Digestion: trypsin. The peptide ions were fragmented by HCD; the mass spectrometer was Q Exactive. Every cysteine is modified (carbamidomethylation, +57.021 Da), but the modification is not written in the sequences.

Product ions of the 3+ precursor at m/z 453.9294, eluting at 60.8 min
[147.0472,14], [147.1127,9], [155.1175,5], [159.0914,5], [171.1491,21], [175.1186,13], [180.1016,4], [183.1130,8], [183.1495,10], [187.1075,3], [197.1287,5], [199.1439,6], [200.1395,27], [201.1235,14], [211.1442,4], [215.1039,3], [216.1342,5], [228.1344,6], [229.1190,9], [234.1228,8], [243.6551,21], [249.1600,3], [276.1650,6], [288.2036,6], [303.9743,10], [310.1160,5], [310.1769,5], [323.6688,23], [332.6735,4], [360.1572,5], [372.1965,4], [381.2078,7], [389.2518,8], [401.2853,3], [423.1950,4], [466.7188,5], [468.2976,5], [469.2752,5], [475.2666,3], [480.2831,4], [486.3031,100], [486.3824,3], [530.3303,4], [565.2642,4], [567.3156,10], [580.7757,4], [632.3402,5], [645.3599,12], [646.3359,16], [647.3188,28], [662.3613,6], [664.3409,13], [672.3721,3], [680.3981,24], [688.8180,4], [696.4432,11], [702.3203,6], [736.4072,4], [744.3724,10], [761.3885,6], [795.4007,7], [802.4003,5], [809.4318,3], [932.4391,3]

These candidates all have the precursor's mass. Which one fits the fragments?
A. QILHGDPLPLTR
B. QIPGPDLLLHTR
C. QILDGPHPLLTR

Answer: A
Per candidate, the matched b and y ions number 10 for A, 2 for B and 5 for C.

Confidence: confident
Assigned peaks: y1 = 175.1186, int PL-CO = 183.1495, int PL = 211.1442, y4^2 = 243.6551, y2 = 276.1650, int HGD = 310.1160, b6-H2O^2 = 323.6688, b6^2 = 332.6735, b7-H2O^2 = 372.1965, b7^2 = 381.2078, y3 = 389.2518, int LHGD = 423.1950, y4-H2O = 468.2976, y4-NH3 = 469.2752, b4-NH3 = 475.2666, y4 = 486.3031, b6-H2O = 646.3359, b6-NH3 = 647.3188, b6 = 664.3409, y6 = 696.4432, b7-NH3 = 744.3724, b7 = 761.3885